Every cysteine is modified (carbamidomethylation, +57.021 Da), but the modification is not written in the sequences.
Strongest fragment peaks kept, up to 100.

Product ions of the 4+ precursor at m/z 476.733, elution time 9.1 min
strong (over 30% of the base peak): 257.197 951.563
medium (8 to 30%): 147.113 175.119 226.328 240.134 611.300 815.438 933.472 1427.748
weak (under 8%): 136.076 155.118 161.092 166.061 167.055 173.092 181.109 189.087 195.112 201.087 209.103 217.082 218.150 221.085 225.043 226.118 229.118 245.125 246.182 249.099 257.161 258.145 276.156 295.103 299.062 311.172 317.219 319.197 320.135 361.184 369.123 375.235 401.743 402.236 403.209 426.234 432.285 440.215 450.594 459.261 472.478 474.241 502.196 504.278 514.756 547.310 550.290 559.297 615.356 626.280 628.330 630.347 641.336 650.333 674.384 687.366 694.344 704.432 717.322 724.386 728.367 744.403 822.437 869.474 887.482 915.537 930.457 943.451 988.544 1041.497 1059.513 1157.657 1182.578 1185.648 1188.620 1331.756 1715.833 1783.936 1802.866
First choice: TSERENKETTSHETVR
Confidence: 0.90
Alternative assignments: n/a
Modified residues: none | Molecular formula: C75H126N26O32 | Intensity explained: 11% | Neutral mass: 1902.903 Da
Peak identities:
mz,ion
175.119,y1
375.235,y3
504.278,y4
641.336,y5
728.367,y6
930.457,y8
1059.513,y9
1715.833,y14
1802.866,y15
189.087,b2
717.322,b6
257.161,y2-NH3
1041.497,y9-H2O
161.092,a2
472.478,parent-NH3 4+
Apparently also in the isolation window: EKM[+15.9949]DLTAK [z=2] - y1 147.113, y2 218.150, b2 258.145, y3 319.197, y4 432.285, y5 547.310, y6 694.344, y7 822.437

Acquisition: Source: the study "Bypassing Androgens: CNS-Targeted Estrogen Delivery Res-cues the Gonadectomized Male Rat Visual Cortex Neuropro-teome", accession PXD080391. The sample originates from Rattus norvegicus. The study asks how androgen deprivation by orchiectomy changes the visual cortex proteome of male Brown Norway rats. It also tests whether brain-targeted estradiol delivery from DHED prodrug eye drops reverses these changes. The discovery comparison is intact (naive) versus orchiectomized rats, n=5 each; a second set compares orchiectomized rats given DHED or vehicle eye drops for 21 days. The enzyme used for digestion was trypsin. The spectra were recorded on Orbitrap Exploris 480.